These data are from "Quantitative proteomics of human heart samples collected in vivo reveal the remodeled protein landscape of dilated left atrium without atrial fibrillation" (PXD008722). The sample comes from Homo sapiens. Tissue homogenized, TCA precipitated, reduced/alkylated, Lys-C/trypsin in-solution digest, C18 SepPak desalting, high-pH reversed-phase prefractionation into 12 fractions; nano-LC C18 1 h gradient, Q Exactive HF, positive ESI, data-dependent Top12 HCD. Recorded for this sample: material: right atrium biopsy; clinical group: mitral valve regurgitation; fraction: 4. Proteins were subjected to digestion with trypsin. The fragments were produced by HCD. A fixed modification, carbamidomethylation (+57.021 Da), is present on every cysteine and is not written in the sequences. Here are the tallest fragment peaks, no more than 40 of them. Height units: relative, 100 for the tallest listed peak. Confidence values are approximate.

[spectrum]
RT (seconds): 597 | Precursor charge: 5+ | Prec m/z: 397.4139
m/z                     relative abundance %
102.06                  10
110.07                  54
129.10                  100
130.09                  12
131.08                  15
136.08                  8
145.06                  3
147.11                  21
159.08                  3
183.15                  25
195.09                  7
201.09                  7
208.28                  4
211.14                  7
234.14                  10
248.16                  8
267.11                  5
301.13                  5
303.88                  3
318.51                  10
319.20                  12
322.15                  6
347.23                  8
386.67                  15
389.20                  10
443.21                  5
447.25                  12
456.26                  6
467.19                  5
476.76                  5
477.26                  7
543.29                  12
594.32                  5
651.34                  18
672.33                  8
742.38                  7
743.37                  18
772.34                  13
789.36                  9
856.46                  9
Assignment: KGHHEAEIKPLAQ[Deamidated]SHATK
P(correct): 0.55
Competing matches: KGHHEAELKPLAQ[Deamidated]SHATK [0.40]
Peak assignments (best match): 102.06 -> E immonium | 110.07 -> H immonium | 129.10 -> y1-H2O+ | 130.09 -> y1-NH3+ | 147.11 -> y1+ | 183.15 -> int PL-CO | 195.09 -> int GH | 201.09 -> int EA | 211.14 -> int PL | 248.16 -> y2+ | 267.11 -> int HE | 318.51 -> y9+++ | 319.20 -> y3+ | 322.15 -> b6-NH3++ | 386.67 -> b7-NH3++ | 443.21 -> b4-NH3+ | 456.26 -> y4+ | 467.19 -> int HEAE | 477.26 -> y9++ | 543.29 -> y5+ | 672.33 -> y6+ | 743.37 -> y7+ | 772.34 -> b7-NH3+ | 789.36 -> b7+ | 856.46 -> y8+